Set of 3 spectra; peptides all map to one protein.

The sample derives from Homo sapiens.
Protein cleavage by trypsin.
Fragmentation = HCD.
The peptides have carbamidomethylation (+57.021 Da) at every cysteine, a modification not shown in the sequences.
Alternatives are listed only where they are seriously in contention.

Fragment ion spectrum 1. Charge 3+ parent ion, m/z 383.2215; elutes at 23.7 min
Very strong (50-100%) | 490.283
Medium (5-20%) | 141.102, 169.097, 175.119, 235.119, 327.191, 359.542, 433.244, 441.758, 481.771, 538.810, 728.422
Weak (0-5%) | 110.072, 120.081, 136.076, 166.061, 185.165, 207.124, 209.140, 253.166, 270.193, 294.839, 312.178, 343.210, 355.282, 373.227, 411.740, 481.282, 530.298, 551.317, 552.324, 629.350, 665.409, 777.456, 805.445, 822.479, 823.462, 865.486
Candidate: APPHVRFPAR (very strong, 99%)
Assignments:
- y1 +R, 175.119
- y3 +PA, 343.210
- y4 +F, 490.283
- y6++ +VR, 373.227
- y7++ +H, 441.758
- y7+++, 294.839
- y8+++ +P, 327.191
- y9++ +P, 538.810
- y9+++, 359.542
- b2 +AP, 169.097
- b7, 805.445
- y5-NH3, 629.350
- y6-NH3, 728.422
- y7-NH3, 865.486
- y7-NH3++, 433.244
- y8-NH3++, 481.771
- y9-NH3++, 530.298
- a2, 141.102
- a7, 777.456
- int(PH-CO), 207.124
- int(PH), 235.119
- immonium H, 110.072
- immonium F, 120.081

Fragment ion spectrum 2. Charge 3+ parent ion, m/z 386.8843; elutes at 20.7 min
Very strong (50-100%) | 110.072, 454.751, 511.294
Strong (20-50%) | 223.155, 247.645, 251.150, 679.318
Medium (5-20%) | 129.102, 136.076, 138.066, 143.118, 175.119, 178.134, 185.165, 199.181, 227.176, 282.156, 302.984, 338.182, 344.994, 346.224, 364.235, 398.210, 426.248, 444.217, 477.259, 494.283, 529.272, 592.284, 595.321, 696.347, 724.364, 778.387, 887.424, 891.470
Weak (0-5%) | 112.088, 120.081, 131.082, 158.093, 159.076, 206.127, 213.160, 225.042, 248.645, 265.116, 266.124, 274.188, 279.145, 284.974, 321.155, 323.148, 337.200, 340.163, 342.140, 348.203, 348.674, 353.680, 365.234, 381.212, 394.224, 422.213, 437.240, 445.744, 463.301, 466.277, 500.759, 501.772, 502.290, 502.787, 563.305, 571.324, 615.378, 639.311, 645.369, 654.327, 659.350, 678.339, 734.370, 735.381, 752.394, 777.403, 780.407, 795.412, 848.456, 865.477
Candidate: HILVSDRYR (very strong, 99%)
Assignments:
- y1 +R, 175.119
- y2 +Y, 338.182
- y3 +R, 494.283
- y3++, 247.645
- y5 +SD, 696.347
- y5++, 348.674
- y6 +V, 795.412
- y6++, 398.210
- y7++ +L, 454.751
- y8++ +I, 511.294
- b2 +HI, 251.150
- b3 +L, 364.235
- b4 +V, 463.301
- y1-NH3, 158.093
- y2-NH3, 321.155
- y3-NH3, 477.259
- y4-NH3, 592.284
- y5-H2O, 678.339
- y5-NH3, 679.318
- y5-NH3++, 340.163
- y6-H2O, 777.403
- y6-NH3, 778.387
- y7-NH3, 891.470
- y7-H2O++, 445.744
- y8-H2O++, 502.290
- b3-H2O, 346.224
- a2, 223.155
- parent-NH3+++, 381.212
- int(LV-CO), 185.165
- int(IL-CO), 199.181
- int(LV), 213.160
- int(IL), 227.176
- immonium H, 110.072
- immonium R-NH3, 112.088
- immonium Y, 136.076

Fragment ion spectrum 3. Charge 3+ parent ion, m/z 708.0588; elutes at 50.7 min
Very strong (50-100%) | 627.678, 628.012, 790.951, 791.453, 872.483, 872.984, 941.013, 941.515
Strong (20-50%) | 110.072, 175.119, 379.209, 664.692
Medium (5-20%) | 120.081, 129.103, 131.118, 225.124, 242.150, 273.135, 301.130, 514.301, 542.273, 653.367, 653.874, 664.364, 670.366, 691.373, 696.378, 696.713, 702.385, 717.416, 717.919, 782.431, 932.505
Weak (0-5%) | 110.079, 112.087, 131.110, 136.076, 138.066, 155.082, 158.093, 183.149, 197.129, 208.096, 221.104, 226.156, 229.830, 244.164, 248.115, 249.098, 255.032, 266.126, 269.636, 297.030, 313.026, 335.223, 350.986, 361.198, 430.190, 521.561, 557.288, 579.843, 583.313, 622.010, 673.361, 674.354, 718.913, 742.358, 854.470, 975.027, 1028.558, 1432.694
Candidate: LQHYFKFLFVREPLER (very strong, 99%)
Assignments:
- y1 +R, 175.119
- y4 +PLE, 514.301
- y10++, 653.367
- y11++ +K, 717.416
- y12++ +F, 790.951
- y13++ +Y, 872.483
- y14++ +H, 941.013
- y14+++, 627.678
- y15+++ +Q, 670.366
- b2 +LQ, 242.150
- b3 +H, 379.209
- b4 +Y, 542.273
- y1-NH3, 158.093
- y8-NH3, 1028.558
- y14-NH3++, 932.505
- b2-NH3, 225.124
- b3-H2O, 361.198
- parent-NH3+++, 702.385
- immonium H, 110.072
- immonium R-NH3, 112.087
- immonium F, 120.081
- immonium Y, 136.076
- y14+++ iso1, 628.012
- y10++ iso1, 653.874
- y11++ iso1, 717.919
- y12++ iso1, 791.453
- y13++ iso1, 872.984
- y14++ iso1, 941.515

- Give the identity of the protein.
  Carbohydrate sulfotransferase 14 (CHST14, Q8NCH0).

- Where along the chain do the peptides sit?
  HILVSDRYR (140-148), LQHYFKFLFVREPLER (203-218), APPHVRFPAR (315-324).

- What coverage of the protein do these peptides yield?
  Coverage: 35 of 376 residues, 9%.